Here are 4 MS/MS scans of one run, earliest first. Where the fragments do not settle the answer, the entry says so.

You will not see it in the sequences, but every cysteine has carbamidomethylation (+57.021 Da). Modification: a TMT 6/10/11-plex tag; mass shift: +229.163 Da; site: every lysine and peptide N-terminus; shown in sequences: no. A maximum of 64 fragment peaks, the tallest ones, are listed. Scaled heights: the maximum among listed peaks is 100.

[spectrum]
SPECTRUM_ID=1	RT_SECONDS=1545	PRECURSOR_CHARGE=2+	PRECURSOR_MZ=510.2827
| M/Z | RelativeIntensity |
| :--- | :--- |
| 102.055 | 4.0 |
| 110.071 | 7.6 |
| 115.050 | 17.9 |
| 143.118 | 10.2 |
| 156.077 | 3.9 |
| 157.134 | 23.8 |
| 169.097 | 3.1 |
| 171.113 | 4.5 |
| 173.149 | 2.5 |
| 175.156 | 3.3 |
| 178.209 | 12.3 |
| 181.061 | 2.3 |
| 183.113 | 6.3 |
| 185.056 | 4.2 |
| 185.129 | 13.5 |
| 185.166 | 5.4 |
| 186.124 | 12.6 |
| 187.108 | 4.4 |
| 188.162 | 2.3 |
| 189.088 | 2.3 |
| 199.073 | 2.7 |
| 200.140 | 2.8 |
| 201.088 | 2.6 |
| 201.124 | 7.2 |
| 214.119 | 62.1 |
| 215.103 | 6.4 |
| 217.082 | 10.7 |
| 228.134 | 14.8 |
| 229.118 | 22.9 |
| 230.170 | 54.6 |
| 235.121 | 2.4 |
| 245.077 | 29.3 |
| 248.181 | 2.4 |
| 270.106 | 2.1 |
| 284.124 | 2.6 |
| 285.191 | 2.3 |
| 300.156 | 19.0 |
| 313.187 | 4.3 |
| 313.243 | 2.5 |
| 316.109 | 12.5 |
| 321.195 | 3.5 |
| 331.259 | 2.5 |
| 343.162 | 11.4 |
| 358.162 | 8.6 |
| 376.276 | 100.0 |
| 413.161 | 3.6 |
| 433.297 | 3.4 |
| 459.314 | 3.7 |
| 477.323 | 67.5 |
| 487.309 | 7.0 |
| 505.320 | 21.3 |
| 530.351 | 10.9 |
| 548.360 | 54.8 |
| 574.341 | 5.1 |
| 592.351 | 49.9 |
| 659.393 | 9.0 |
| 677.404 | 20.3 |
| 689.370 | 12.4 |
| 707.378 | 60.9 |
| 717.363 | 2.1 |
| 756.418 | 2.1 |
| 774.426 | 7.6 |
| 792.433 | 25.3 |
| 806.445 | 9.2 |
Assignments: nothing assigned
Interpretation: no confident match

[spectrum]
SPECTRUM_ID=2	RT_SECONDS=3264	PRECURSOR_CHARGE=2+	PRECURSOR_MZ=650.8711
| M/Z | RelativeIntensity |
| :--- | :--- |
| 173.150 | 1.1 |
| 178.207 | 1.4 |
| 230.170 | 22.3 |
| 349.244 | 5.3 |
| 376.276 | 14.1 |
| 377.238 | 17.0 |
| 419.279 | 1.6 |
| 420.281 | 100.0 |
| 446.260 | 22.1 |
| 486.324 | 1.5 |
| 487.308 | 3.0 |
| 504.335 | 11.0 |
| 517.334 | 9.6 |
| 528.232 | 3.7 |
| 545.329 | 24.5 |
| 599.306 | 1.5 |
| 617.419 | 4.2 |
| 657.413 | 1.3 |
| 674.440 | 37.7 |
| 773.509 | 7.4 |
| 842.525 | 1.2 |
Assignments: nothing assigned
Interpretation: no reliable match

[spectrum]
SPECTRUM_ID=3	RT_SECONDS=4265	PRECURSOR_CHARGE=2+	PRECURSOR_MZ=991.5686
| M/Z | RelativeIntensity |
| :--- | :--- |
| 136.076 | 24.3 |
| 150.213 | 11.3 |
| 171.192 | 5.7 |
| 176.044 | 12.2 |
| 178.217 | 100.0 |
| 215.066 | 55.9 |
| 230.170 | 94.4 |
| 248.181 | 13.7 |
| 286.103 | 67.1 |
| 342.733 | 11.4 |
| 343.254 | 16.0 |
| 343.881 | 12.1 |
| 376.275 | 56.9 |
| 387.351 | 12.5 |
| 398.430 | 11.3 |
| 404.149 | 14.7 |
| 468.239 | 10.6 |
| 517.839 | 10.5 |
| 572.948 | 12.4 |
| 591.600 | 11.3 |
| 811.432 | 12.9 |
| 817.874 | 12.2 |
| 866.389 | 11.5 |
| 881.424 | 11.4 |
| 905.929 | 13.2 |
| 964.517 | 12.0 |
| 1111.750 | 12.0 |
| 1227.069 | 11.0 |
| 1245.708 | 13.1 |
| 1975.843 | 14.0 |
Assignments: nothing assigned
Interpretation: no reliable match

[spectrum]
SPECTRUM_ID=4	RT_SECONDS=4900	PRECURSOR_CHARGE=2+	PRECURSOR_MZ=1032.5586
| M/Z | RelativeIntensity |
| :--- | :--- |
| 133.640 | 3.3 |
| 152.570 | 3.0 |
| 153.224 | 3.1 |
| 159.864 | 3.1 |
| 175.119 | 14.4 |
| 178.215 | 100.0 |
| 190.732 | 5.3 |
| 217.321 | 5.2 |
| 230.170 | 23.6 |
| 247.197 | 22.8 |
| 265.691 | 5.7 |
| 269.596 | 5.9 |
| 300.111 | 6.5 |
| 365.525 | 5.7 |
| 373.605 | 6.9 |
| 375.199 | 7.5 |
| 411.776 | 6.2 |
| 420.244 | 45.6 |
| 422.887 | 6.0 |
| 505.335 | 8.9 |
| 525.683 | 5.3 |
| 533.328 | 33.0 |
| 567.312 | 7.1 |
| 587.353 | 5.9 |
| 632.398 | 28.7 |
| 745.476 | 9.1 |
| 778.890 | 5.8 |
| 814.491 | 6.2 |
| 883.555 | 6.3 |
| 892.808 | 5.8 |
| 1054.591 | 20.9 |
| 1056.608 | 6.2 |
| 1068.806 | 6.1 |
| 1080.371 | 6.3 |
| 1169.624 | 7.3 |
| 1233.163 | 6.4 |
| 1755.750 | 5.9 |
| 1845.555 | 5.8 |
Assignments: nothing assigned
Interpretation: unidentified

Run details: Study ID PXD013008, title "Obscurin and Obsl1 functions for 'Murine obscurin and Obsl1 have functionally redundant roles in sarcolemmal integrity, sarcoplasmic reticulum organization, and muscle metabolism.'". Sample organism: Mus musculus. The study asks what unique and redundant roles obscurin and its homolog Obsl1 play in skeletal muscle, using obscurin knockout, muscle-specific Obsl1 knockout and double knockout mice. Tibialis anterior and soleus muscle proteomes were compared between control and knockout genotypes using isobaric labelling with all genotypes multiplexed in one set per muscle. Whole muscle lysed, acto-myosin removed by precipitation, trypsin digest, isobaric TMT labelling, pooled and fractionated by high pH reverse phase; nano UPLC C18 on Orbitrap with HCD and EThcD fragmentation. Conditions of this sample: run type: fraction series; material: tibialis anterior muscle. The digest was prepared with trypsin. Fragmentation by HCD; spectra measured on LTQ Orbitrap Elite.